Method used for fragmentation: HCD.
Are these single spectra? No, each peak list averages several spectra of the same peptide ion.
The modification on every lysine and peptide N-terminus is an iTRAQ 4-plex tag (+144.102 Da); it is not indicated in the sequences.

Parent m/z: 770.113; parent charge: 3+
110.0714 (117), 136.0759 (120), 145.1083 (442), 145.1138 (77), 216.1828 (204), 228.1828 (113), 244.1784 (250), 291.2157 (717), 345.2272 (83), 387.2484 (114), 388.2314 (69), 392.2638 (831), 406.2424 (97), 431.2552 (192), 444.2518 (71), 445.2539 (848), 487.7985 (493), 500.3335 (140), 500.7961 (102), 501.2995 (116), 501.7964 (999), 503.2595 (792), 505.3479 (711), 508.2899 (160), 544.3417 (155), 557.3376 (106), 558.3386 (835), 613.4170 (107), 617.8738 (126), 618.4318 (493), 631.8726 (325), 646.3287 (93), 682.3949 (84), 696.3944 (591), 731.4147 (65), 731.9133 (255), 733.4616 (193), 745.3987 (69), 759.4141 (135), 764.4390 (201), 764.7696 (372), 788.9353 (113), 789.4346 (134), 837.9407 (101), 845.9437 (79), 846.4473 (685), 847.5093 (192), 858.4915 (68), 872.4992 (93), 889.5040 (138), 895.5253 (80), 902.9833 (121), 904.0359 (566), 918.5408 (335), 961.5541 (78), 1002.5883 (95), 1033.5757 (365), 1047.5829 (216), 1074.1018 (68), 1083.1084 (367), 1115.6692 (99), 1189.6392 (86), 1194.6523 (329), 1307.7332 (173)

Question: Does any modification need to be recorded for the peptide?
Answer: No.

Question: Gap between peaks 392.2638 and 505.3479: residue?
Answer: Delta = 113.0841; match: leucine or isoleucine (L/I) (residue mass 113.0841).

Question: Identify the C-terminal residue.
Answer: K, that is, lysine.

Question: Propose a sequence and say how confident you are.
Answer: VSGNNKIIFEANDILTK - very strong

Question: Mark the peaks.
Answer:
145.1083: intact tag
216.1828: a1+
244.1784: b1+
291.2157: y1+
388.2314: b3+
392.2638: y2+
500.3335: internal-NKI
501.2995: b7++
505.3479: y3+
613.4170: internal-NKII
618.4318: y4+
731.4147: b11++
733.4616: y5+
764.4390: prec-NH3+++
764.7696: prec-NH3+++ 13C
847.5093: y6+
895.5253: y13-NH3++
904.0359: y13++
918.5408: y7+
1047.5829: y8+
1194.6523: y9+
1307.7332: y10+